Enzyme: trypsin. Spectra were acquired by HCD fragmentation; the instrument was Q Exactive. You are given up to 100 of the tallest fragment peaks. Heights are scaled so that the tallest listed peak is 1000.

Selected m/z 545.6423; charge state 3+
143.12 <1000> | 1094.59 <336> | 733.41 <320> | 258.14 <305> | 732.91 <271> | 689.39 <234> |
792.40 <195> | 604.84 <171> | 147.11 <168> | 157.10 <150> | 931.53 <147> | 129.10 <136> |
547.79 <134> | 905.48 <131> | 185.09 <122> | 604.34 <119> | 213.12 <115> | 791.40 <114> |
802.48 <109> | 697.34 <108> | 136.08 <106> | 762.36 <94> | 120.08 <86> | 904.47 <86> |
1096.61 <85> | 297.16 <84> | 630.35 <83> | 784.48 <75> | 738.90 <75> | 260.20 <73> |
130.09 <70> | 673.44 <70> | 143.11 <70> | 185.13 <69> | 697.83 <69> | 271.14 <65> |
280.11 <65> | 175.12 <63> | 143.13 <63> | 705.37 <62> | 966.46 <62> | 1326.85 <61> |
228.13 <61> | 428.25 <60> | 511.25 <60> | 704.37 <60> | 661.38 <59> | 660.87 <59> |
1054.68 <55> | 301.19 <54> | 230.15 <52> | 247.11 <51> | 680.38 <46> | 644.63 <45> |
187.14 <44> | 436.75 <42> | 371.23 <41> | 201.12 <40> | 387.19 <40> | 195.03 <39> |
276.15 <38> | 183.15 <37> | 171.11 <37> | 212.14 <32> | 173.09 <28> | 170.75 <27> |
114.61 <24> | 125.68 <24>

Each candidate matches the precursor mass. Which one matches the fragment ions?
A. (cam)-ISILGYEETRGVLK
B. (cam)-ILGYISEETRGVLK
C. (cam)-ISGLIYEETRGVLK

Option C. The counts of b and y ions that match are 12 for A, 7 for B and 14 for C.

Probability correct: 85%
Labelled peaks: y_1 (147.11); y_2 (260.20); y_6 (673.44); y_7 (802.48); y_8 (931.53); y_9 (1094.59); y_9 2+ (547.79); y_10 2+ (604.34); y_11 2+ (660.87); y_12 2+ (689.39); y_13 2+ (732.91); b_1 (171.11); b_2 (258.14); b_4 (428.25); y_1-H2O (129.10); y_1-NH3 (130.09); y_12-H2O 2+ (680.38); b_3-H2O (297.16); a_1 (143.12); a_2 (230.15); internal-GV (157.10); Imm-Y (136.08); y_10 2+ isotope (604.84); y_11 2+ isotope (661.38); y_13 2+ isotope (733.41)